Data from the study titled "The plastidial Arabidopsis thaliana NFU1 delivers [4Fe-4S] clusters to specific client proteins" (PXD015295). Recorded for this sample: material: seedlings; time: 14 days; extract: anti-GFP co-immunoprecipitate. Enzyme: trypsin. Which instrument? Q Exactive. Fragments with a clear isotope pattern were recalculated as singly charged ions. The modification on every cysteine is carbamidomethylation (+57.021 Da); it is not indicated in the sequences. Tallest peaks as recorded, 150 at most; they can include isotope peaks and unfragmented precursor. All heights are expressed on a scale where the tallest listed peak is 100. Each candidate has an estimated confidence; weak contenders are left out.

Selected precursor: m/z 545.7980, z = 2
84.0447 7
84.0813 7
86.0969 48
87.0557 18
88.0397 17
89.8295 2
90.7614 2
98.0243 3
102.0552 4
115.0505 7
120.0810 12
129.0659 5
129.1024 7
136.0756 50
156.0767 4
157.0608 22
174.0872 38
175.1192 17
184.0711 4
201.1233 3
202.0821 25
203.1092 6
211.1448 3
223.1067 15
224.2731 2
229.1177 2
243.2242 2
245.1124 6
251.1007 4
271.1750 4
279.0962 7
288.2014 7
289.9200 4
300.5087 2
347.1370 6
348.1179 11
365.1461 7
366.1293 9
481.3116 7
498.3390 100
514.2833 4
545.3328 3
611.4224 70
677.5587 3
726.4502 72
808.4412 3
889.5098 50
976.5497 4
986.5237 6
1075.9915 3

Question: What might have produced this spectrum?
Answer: NSYDLPILR
ID confidence: near certain, 99%

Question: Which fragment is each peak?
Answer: y4 = 498.3390 | y6 = 726.4502 | y5 = 611.4224 | Imm-Y = 136.0756 | y7 = 889.5098 | Imm-L/I = 86.0969 | a2 = 174.0872 | b2 = 202.0821 | a1 = 87.0557 | y1 = 175.1192 | Imm-D = 88.0397 | internal SY-CO = 223.1067 | b3-NH3 = 348.1179 | internal SYD = 366.1293 | internal YD = 279.0962 | b3 = 365.1461 | y2 = 288.2014 | y4-NH3 = 481.3116 | b3-H2O = 347.1370 | b2-H2O = 184.0711 | y2-NH3 = 271.1750 | internal SY = 251.1007 | y8 = 976.5497 | internal LP = 211.1448 | internal DL-CO = 201.1233 | internal DL = 229.1177

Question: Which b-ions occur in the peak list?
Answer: b2 and b3.

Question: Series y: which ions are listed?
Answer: y1, y2, y4, y5, y6, y7 and y8.

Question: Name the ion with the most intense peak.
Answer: It is y4 at m/z 498.3390: the last 4 residues (PILR), charge 1+.

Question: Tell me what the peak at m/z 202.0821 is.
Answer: The signal at m/z 202.0821 is annotated b2: the first 2 residues (NS), charge 1+.